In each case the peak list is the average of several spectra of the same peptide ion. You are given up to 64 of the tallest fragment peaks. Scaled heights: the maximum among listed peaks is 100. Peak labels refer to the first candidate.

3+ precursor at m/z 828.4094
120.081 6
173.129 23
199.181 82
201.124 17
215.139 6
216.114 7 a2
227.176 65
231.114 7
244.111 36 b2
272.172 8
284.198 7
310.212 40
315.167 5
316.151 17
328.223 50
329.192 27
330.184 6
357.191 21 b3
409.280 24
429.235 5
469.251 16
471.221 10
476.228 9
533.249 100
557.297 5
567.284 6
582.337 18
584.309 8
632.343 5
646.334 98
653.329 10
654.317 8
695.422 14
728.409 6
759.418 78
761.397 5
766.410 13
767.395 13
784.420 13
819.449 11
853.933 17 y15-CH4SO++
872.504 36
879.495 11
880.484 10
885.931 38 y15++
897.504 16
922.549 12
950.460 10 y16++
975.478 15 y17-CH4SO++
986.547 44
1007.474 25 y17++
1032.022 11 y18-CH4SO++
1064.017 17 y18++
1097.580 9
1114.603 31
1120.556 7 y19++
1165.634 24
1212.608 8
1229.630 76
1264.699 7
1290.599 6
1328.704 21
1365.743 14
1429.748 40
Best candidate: GWLLNEPNYRLGLM[+15.9949]AGYQESR
How sure: probable
Modified residues: oxidation on M14; Calculated mass: 2482.2063 Da; Matched intensity: 14%; Species: Escherichia coli

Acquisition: Origin (species): Escherichia coli. How were the ions fragmented? By HCD.